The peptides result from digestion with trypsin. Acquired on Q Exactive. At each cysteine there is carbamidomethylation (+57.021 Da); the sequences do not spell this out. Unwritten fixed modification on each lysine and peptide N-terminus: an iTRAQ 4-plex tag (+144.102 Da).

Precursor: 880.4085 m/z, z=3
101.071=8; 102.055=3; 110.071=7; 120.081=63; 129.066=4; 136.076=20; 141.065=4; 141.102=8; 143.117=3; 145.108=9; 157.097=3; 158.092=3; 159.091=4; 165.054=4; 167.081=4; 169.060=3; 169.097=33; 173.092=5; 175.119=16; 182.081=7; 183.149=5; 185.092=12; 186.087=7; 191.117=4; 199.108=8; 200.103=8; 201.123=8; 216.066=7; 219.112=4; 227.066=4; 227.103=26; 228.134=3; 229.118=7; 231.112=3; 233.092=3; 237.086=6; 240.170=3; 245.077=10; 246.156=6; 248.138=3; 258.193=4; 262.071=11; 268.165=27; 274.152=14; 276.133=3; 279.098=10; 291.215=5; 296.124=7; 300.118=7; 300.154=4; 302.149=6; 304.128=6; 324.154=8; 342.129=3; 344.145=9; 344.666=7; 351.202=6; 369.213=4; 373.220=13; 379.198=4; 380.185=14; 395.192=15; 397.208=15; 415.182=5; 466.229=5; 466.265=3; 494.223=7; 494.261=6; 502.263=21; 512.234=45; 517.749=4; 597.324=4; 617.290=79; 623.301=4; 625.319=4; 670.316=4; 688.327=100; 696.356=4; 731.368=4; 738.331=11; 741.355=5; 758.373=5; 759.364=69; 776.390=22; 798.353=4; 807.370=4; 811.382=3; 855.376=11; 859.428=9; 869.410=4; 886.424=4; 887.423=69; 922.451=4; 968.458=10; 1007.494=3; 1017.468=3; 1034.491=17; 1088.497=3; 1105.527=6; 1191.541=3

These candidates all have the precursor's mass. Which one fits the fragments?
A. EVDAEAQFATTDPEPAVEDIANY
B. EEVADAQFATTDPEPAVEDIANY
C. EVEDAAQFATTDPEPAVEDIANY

Choose C, EVEDAAQFATTDPEPAVEDIANY.

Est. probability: 0.99
Ions assigned: 101.07 [Imm-Q], 102.06 [Imm-E], 120.08 [Imm-F], 136.08 [Imm-Y], 141.10 [internal PA-28], 145.11 [intact tag], 158.09 [internal AN-28], 169.10 [internal PA], 173.09 [internal AT], 182.08 [y1], 186.09 [internal AN], 191.12 [internal FA-28], 199.11 [internal PE-28], 200.10 [internal AQ], 201.12 [internal VE-28], 219.11 [internal FA], 227.07 [internal ED-18], 227.10 [internal PE], 229.12 [internal VE], 245.08 [internal ED], 246.16 [a1], 248.14 [internal QF-28], 268.17 [internal PAV], 274.15 [b1], 276.13 [internal QF], 279.10 [y2-17], 296.12 [y2], 300.15 [internal AVE], 324.15 [internal PEP], 342.13 [internal DPE], 344.15 [internal VED], 373.22 [b2], 395.19 [internal PEPA], 397.21 [internal EPAV], 415.18 [internal VEDA], 494.26 [internal PEPAV], 502.26 [b3], 512.23 [internal PAVED], 617.29 [b4], 623.30 [internal PEPAVE], 625.32 [internal PAVEDI], 670.32 [b5-18], 688.33 [b5], 731.37 [a6], 741.36 [b6-18], 759.36 [b6], 859.43 [a7], 869.41 [b7-18], 887.42 [b7], 1017.47 [b8-17], 1034.49 [b8], 1088.50 [b9-17], 1105.53 [b9]